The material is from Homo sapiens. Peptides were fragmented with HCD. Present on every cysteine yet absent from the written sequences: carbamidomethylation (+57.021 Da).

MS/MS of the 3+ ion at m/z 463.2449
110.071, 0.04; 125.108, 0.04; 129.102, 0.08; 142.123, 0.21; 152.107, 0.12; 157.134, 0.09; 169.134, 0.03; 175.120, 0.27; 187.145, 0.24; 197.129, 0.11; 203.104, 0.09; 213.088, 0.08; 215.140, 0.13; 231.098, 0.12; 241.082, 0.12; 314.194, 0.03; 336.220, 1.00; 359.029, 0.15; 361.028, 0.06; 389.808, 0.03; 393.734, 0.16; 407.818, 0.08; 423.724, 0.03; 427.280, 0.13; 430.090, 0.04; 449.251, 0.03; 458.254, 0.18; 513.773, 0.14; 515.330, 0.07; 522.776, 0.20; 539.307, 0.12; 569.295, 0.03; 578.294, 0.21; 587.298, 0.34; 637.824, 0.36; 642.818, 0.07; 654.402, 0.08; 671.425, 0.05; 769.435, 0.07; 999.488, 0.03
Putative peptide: LTEEEDGGIIRR 99%
Mods: none
Error: +1.8 ppm
Bonds covered: 7 of 11
Protein match: Peptidyl-prolyl cis-trans isomerase FKBP4 (FKBP4, Q02790)
Residues: 142-153
Organism: Homo sapiens
Order not fixed by the main ion series: G7-R11
Fragment matches: 175.120 = y1, 187.145 = a2, 197.129 = b2-H2O, 203.104 = internal-TE-CO, 213.088 = internal-TE-H2O, 215.140 = b2, 231.098 = internal-TE, 314.194 = y2-NH3, 336.220 = y6++, 393.734 = y7++, 427.280 = y3-NH3, 449.251 = y8-H2O++, 458.254 = y8++, 513.773 = y9-H2O++, 522.776 = y9++, 578.294 = y10-H2O++, 587.298 = y10++, 637.824 = y11++, 654.402 = y6-NH3, 671.425 = y6, 769.435 = y7-NH3